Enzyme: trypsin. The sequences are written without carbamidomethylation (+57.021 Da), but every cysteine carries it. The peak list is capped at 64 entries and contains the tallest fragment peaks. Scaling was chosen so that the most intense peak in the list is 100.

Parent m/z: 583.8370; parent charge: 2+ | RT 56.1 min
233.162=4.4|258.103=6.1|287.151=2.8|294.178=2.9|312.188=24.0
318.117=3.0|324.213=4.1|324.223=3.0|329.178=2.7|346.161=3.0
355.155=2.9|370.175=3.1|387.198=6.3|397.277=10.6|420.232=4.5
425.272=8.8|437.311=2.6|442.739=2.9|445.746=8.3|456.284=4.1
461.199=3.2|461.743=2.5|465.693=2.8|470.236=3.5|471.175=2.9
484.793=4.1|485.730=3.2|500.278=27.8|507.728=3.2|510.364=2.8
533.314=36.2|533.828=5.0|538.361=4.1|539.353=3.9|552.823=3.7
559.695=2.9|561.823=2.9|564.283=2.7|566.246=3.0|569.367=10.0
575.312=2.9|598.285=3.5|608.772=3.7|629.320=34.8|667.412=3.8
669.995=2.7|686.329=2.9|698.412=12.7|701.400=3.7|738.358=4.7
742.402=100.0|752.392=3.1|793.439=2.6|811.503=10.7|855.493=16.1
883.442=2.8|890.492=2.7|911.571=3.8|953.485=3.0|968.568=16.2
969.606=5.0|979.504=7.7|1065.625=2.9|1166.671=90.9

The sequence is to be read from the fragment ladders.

Precursor (2+) at m/z 583.8370: neutral mass 1165.659 Da.

The y ladder begins at 19.018 (water plus a proton) and is read from the C-terminus:
y? 387.198: +368.180 = residues not identified by this step
y? 500.278: +113.080 = L/I
y? 629.320: +129.042 = E
y? 742.402: +113.082 = L/I
y? 855.493: +113.091 = L/I
y? 968.568: +113.075 = L/I
y? 1065.625: +97.057 = P
Gap from the last y ion to MH+: 101.04 = T

Start at 1.007 (a proton) and follow the b series from the N-terminus:
b? 312.188: +311.181 = residues not identified by this step
b? 425.272: +113.084 = L/I
b? 538.361: +113.089 = L/I
b? 667.412: +129.051 = E

Together the steps give TPLLLEL[368.180 Da], with each open stretch written as its mass. Mass does not tell L from I, so L stands for either.

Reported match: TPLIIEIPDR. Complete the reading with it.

368.180 = PDR (calculated 368.181)
The whole peptide comes to 1165.671 Da, against 1165.659 measured.

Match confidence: near certain, 99%
Assigned peaks: 294.178 = b3-H2O, 312.188 = b3, 324.223 = PLI internal, 370.175 = y3-NH3, 387.198 = y3, 397.277 = a4, 425.272 = b4, 437.311 = PLII internal, 484.793 = y8^2+, 500.278 = y4, 510.364 = a5, 533.314 = y9^2+, 538.361 = b5, 629.320 = y5, 667.412 = b6, 742.402 = y6, 855.493 = y7, 968.568 = y8, 1065.625 = y9, 1166.671 = precursor